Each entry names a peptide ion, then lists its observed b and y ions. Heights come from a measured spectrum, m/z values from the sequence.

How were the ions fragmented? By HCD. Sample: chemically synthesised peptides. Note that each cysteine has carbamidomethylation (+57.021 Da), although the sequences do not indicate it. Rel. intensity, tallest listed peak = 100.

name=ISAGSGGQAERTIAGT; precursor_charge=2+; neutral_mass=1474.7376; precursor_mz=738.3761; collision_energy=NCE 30
120.066 (15) = y1
177.087 (17) = y2
201.123 (56) = b2
248.124 (13) = y3
272.160 (7) = b3
329.182 (18) = b4
416.214 (7) = b5
473.235 (5) = b6
507.752 (6) = b11^2+
558.276 (53) = b12^2+
574.289 (4) = y12^2+
602.799 (5) = y13^2+
614.818 (11) = b13^2+
618.357 (31) = y6
638.318 (9) = y14^2+
650.336 (14) = b14^2+
658.315 (9) = b8
678.847 (5) = b15^2+
681.834 (8) = y15^2+
729.353 (24) = b9
747.400 (35) = y7
818.437 (64) = y8
858.395 (5) = b10
946.495 (27) = y9
1003.517 (49) = y10
1014.496 (7) = b11
1060.538 (100) = y11
1115.544 (31) = b12
1147.570 (51) = y12
1204.592 (67) = y13
1228.628 (30) = b13
1275.629 (47) = y14
1299.665 (7) = b14
1362.661 (35) = y15
$$$$

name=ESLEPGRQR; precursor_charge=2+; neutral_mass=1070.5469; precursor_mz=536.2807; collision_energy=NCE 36
175.119 (40) = y1
217.082 (14) = b2
303.178 (5) = y2
307.180 (100) = y5^2+
330.166 (4) = b3
371.701 (6) = y6^2+
428.243 (5) = y7^2+
471.759 (27) = y8^2+
613.353 (34) = y5
742.395 (16) = y6
769.384 (4) = b7
$$$$

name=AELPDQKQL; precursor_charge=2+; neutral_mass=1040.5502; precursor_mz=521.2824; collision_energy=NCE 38
132.102 (5) = y1
201.087 (100) = b2
260.160 (5) = y2
314.171 (3) = b3
364.701 (22) = y6^2+
388.255 (13) = y3
421.243 (1) = y7^2+
516.314 (6) = y4
631.341 (6) = y5
654.309 (1) = b6
728.394 (20) = y6
841.478 (2) = y7
910.463 (1) = b8
$$$$

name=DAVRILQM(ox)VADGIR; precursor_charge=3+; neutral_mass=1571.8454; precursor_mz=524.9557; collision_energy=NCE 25
175.119 (4) = y1
187.071 (18) = b2
221.624 (1) = b4^2+
266.148 (2) = y5^2+
278.166 (2) = b5^2+
286.140 (4) = b3
288.203 (1) = y2
315.682 (3) = y6^2+
334.708 (5) = b6^2+
345.224 (22) = y3
389.200 (10) = y7^2+
398.737 (27) = b7^2+
442.241 (7) = b4
453.229 (7) = y8^2+
460.251 (47) = y4
472.255 (95) = b8^2+
509.771 (4) = y9^2+
521.789 (8) = b9^2+
531.289 (100) = y5
555.325 (13) = b5
557.308 (3) = b10^2+
566.313 (1) = y10^2+
614.821 (1) = b11^2+
630.357 (35) = y6
643.332 (1) = b12^2+
644.364 (22) = y11^2+
668.409 (28) = b6
693.898 (35) = y12^2+
729.417 (1) = y13^2+
777.392 (23) = y7
796.468 (25) = b7
905.451 (5) = y8
943.503 (21) = b8
1018.535 (1) = y9
1042.571 (2) = b9
$$$$

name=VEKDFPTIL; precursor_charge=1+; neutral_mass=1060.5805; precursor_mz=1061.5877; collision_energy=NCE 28
443.286 (71) = y4
472.240 (18) = b4
590.355 (23) = y5
619.309 (100) = b5
716.361 (16) = b6
817.409 (10) = b7
833.477 (20) = y7
930.493 (78) = b8
$$$$

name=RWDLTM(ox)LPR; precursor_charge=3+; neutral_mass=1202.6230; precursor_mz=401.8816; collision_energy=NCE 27
136.589 (3) = y2^2+
175.119 (21) = y1
229.611 (2) = b3^2+
266.649 (5) = y4^2+
272.172 (58) = y2
317.173 (6) = y5^2+
336.677 (6) = b5^2+
343.188 (3) = b2
385.256 (60) = y3
410.195 (3) = b6^2+
458.215 (100) = b3
532.291 (61) = y4
571.299 (66) = b4
633.339 (12) = y5
672.346 (13) = b5
819.382 (10) = b6
$$$$

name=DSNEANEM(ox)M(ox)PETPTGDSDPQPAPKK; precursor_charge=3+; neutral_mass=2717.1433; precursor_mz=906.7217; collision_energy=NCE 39
147.113 (5) = y1
203.066 (10) = b2
275.208 (7) = y2
317.109 (8) = b3
372.261 (55) = y3
443.298 (6) = y4
446.152 (13) = b4
517.189 (4) = b5
540.350 (68) = y5
669.338 (8) = y13^2+
760.274 (2) = b7
765.462 (100) = y7
832.910 (3) = y16^2+
880.489 (2) = y8
906.428 (4) = y17^2+
967.521 (9) = y9
1082.548 (3) = y10
1139.569 (10) = y11
1240.617 (7) = y12
1337.670 (24) = y13
1438.717 (4) = y14
1664.813 (5) = y16
$$$$

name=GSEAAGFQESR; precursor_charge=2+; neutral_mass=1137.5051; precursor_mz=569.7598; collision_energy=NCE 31
145.061 (12) = b2
175.119 (7) = y1
262.151 (7) = y2
274.103 (18) = b3
333.664 (3) = y5^2+
345.140 (16) = b4
391.194 (7) = y3
397.693 (3) = y7^2+
416.178 (5) = b5
433.212 (2) = y8^2+
473.199 (2) = b6
519.252 (23) = y4
541.249 (4) = y10^2+
666.321 (20) = y5
723.342 (100) = y6
794.379 (64) = y7
865.416 (38) = y8
994.459 (5) = y9
$$$$

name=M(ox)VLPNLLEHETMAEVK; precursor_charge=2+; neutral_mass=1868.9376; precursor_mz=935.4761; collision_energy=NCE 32
147.113 (20) = y1
246.181 (21) = y2
247.111 (82) = b2
360.195 (83) = b3
446.261 (7) = y4
577.301 (5) = y5
650.334 (4) = y11^2+
678.349 (13) = y6
684.375 (3) = b6
707.356 (5) = y12^2+
748.368 (3) = b13^2+
755.882 (66) = y13^2+
807.392 (12) = y7
812.424 (25) = y14^2+
944.451 (24) = y8
1073.493 (23) = y9
1186.577 (23) = y10
1192.603 (3) = b10
1299.661 (10) = y11
1413.704 (8) = y12
1424.691 (4) = b12
1495.728 (3) = b13
1510.757 (100) = y13
1623.841 (6) = y14
1624.771 (6) = b14
$$$$

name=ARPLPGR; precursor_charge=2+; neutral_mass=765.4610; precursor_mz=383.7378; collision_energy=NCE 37
175.119 (46) = y1
221.642 (22) = y4^2+
232.140 (18) = y2
325.198 (29) = b3
442.277 (100) = y4
535.335 (5) = b5
592.357 (7) = b6
$$$$

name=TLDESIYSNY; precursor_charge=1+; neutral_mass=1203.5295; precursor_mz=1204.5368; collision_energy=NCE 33
182.081 (7) = y1
215.139 (45) = b2
296.124 (30) = y2
330.166 (100) = b3
383.156 (20) = y3
459.209 (44) = b4
546.241 (70) = b5
659.325 (24) = b6
822.388 (8) = b7
$$$$